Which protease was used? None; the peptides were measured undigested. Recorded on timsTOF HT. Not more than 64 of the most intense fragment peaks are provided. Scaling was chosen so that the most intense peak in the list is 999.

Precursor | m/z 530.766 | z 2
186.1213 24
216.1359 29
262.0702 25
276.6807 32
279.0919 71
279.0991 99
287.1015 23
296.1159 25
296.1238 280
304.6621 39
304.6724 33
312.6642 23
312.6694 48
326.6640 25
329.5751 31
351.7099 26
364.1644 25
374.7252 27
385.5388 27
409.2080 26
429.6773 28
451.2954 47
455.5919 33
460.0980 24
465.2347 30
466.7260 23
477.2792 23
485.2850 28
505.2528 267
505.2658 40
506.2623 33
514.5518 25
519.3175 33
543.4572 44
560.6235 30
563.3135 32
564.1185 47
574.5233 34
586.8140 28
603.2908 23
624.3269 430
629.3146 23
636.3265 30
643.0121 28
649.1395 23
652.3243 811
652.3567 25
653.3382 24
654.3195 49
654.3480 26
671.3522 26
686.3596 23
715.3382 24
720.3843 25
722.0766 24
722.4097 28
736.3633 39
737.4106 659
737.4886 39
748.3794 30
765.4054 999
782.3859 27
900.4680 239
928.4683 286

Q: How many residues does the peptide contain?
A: The peptide is 8 residues long.

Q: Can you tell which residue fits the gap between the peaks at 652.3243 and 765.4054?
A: Observed 113.0811, residue mass 113.0841, matched to leucine or isoleucine (L/I).

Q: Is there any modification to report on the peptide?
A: The answer is no.

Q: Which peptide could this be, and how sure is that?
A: SRFNFIYN (confident)

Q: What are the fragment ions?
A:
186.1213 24 n/a
216.1359 29 n/a
262.0702 25 n/a
276.6807 32 n/a
279.0919 71 n/a
279.0991 99 y2-NH3
287.1015 23 n/a
296.1159 25 n/a
296.1238 280 y2
304.6621 39 n/a
304.6724 33 n/a
312.6642 23 n/a
312.6694 48 n/a
326.6640 25 b5++
329.5751 31 n/a
351.7099 26 n/a
364.1644 25 n/a
374.7252 27 n/a
385.5388 27 n/a
409.2080 26 y3
429.6773 28 n/a
451.2954 47 n/a
455.5919 33 n/a
460.0980 24 n/a
465.2347 30 n/a
466.7260 23 n/a
477.2792 23 n/a
485.2850 28 n/a
505.2528 267 b4
505.2658 40 n/a
506.2623 33 n/a
514.5518 25 n/a
519.3175 33 n/a
543.4572 44 n/a
560.6235 30 n/a
563.3135 32 n/a
564.1185 47 n/a
574.5233 34 n/a
586.8140 28 n/a
603.2908 23 n/a
624.3269 430 a5
629.3146 23 n/a
636.3265 30 n/a
643.0121 28 n/a
649.1395 23 n/a
652.3243 811 b5
652.3567 25 n/a
653.3382 24 n/a
654.3195 49 n/a
654.3480 26 n/a
671.3522 26 n/a
686.3596 23 n/a
715.3382 24 n/a
720.3843 25 n/a
722.0766 24 n/a
722.4097 28 n/a
736.3633 39 n/a
737.4106 659 a6
737.4886 39 n/a
748.3794 30 b6-NH3
765.4054 999 b6
782.3859 27 n/a
900.4680 239 a7
928.4683 286 b7